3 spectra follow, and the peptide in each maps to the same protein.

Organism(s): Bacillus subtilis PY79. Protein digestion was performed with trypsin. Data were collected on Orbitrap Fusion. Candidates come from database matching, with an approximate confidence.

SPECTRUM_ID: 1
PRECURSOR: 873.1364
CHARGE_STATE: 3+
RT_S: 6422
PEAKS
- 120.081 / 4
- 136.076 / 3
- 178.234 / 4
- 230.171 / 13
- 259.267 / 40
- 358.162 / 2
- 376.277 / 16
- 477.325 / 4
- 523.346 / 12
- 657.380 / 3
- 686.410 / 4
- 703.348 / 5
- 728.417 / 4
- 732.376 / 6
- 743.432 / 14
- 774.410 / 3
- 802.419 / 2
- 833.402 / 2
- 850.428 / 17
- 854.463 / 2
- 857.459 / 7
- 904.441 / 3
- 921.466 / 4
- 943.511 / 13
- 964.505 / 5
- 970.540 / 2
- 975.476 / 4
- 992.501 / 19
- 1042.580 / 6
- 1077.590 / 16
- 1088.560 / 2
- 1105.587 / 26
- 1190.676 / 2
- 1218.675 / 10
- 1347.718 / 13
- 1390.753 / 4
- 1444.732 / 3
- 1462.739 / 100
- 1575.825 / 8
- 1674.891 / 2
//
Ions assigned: 376.277 (y1), 523.346 (y2), 686.410 (y3), 743.432 (y4), 943.511 (y6), 1042.580 (y7), 850.428 (b5), 921.466 (b6), 992.501 (b7), 1105.587 (b8), 1218.675 (b9), 1347.718 (b10), 1462.739 (b11), 1575.825 (b12), 1674.891 (b13), 854.463 (y5-H2O), 833.402 (b5-NH3), 904.441 (b6-NH3), 975.476 (b7-NH3), 1088.560 (b8-NH3), 1444.732 (b11-H2O), 964.505 (a7), 1077.590 (a8), 1190.676 (a9), 358.162 (internal-IED), 120.081 (immonium F), 136.076 (immonium Y), 230.171 (intact tag)
Potential peptides:
  [TMT6plex]-SDRFDAAIIEDIVAEGYFK[TMT6plex] (very high)

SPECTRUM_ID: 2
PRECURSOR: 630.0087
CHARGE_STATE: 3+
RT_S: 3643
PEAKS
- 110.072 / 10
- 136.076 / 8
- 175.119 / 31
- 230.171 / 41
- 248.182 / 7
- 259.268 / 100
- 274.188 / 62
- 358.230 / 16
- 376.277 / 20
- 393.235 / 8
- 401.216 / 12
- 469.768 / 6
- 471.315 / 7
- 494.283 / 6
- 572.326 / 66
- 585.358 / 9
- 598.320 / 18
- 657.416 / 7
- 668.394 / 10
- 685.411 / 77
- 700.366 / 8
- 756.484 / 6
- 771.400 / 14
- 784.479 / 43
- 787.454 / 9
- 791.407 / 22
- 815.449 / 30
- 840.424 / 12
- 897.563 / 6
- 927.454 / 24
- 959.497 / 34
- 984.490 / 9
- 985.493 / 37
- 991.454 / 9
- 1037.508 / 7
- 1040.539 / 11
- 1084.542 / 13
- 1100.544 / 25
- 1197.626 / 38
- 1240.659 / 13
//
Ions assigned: 175.119 (y1), 401.216 (y3), 700.366 (y6), 991.454 (y9), 358.230 (b1), 572.326 (b3), 685.411 (b4), 784.479 (b5), 897.563 (b6), 840.424 (y8-CH4SO), 927.454 (y9-CH4SO), 1040.539 (y10-CH4SO), 657.416 (a4), 756.484 (a5), 230.171 (intact tag)
Potential peptides:
  [TMT6plex]-QVDLVLSGM[Oxidation]TPTPER (very high)

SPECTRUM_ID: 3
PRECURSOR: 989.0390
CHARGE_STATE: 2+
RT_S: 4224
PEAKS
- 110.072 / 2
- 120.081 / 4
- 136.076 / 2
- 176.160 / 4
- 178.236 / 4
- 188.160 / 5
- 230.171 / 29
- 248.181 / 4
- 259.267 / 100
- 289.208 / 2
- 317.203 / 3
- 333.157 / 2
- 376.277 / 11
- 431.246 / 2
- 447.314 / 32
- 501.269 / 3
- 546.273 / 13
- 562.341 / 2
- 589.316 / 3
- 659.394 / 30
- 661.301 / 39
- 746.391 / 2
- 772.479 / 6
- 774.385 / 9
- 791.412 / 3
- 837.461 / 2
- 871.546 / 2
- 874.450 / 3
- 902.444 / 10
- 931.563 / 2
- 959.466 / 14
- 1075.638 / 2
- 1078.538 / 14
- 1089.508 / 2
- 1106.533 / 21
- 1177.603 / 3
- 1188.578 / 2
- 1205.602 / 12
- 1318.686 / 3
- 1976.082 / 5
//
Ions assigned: 376.277 (y1), 447.314 (y2), 562.341 (y3), 659.394 (y4), 772.479 (y5), 871.546 (y6), 1075.638 (y8), 317.203 (b1), 431.246 (b2), 546.273 (b3), 661.301 (b4), 774.385 (b5), 902.444 (b6), 959.466 (b7), 1106.533 (b8), 1205.602 (b9), 1318.686 (b10), 1089.508 (b8-NH3), 1188.578 (b9-NH3), 289.208 (a1), 746.391 (a5), 874.450 (a6), 1078.538 (a8), 1177.603 (a9), 333.157 (internal-QGF), 120.081 (immonium F), 230.171 (intact tag)
Potential peptides:
  [TMT6plex]-SNDDLQGFVIPDAK[TMT6plex] (very high)

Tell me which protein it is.
Arginine-binding extracellular protein ArtP (artP, P54535).

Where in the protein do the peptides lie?
QVDLVLSGMTPTPER (90-104), SDRFDAAIIEDIVAEGYFK (178-196), SNDDLQGFVIPDAK (197-210).

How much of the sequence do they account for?
A total of 48 of 255 residues (19%).